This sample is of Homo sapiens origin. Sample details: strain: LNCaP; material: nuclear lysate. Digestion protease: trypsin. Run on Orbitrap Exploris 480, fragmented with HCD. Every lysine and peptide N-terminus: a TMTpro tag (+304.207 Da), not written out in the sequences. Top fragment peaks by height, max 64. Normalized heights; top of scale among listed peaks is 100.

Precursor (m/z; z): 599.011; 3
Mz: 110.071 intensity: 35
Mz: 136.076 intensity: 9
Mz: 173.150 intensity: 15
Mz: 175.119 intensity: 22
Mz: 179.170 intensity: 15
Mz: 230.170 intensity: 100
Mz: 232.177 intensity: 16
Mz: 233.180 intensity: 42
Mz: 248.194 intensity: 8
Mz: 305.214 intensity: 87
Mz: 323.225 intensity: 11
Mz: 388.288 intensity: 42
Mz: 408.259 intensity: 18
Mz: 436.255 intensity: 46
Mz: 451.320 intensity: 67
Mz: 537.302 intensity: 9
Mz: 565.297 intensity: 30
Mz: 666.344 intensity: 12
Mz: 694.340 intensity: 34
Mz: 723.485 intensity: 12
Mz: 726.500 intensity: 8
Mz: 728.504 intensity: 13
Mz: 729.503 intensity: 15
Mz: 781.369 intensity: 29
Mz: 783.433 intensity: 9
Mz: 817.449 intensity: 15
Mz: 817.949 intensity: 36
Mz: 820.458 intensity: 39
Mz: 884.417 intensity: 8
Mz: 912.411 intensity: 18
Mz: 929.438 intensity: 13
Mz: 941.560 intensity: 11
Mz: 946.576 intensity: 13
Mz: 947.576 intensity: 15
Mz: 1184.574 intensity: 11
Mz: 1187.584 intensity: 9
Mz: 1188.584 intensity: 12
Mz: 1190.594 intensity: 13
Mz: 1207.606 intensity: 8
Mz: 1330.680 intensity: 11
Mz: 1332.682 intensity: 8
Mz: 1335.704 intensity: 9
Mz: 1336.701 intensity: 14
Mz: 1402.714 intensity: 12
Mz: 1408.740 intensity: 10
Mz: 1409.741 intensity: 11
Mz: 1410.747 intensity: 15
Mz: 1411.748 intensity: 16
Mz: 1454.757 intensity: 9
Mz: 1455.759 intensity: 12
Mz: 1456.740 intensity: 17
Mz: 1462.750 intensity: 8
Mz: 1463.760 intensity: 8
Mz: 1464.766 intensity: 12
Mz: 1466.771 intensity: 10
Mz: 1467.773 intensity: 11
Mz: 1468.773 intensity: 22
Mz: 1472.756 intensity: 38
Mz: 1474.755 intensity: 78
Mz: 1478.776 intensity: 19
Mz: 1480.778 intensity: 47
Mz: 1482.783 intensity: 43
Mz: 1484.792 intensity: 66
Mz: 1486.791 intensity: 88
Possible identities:
* MEESMKK (prob. 0.99)
PTMs: only the fixed ones
Formula: C59[13C]21H138N12[15N]6O22S2
Bond coverage: 6 of 6
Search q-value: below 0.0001
Taxon: Homo sapiens
Observed mass: 1794.011 Da
Residues the ladder does not order: none
Assignments:
intact tag	305.214
a1	408.259
b1	436.255
y1	451.320
a2	537.302
b2	565.297
a3	666.344
b3	694.340
b4	781.369
a5	884.417
b5	912.411